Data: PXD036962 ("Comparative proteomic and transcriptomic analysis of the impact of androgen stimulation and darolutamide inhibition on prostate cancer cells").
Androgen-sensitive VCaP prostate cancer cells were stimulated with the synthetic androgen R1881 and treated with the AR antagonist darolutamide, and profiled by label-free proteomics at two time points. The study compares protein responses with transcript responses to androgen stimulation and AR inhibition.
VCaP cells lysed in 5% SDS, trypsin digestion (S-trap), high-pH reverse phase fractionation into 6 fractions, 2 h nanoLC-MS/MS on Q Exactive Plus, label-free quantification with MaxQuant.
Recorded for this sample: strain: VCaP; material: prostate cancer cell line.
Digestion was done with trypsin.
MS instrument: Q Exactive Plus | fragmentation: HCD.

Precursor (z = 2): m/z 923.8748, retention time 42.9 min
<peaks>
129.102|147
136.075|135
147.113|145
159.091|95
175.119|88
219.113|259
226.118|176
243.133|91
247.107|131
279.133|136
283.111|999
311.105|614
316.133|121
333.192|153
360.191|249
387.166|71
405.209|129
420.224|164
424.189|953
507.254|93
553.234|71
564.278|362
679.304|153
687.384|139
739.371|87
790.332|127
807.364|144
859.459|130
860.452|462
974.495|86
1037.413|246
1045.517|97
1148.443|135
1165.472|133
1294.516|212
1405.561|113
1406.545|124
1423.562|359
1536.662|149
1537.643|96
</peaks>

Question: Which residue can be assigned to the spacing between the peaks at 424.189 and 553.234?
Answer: The spacing of 129.045 matches glutamate (E), whose residue mass is 129.043.

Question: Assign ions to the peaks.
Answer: 283.111 [a2]; 424.189 [b3]; 311.105 [b2]; 564.278 [y5]; 1423.562 [y12]; 360.191 [b3-CH4SO]; 1037.413 [y9]; 1294.516 [y11]; 420.224 [y3]; 333.192 [y2]; 679.304 [y6]; 129.102 [y1-H2O]; 147.113 [y1]; 807.364 [y7]; 136.075 [immonium Y]; 1148.443 [y10-NH3]; 1165.472 [y10]; 247.107 [b2-CH4SO]; 790.332 [y7-NH3]; 1406.545 [y12-NH3]; 1405.561 [y12-H2O]; 159.091 [immonium W]; 507.254 [y4]; 243.133 [int IE]; 553.234 [b4]

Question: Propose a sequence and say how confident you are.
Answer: M[+15.9949]YIEEQDDQDGSSWK
How sure: confident

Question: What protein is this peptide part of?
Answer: Remodeling and spacing factor 1 (RSF1, Q96T23), residues 175 to 189.

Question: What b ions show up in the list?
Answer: b2, b3 and b4.

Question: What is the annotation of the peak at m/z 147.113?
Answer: m/z 147.113 is y1: the last residue (K), charge 1+.

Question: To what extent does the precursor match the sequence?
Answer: The m/z should be 923.8754 in theory, so the error is -0.7 ppm.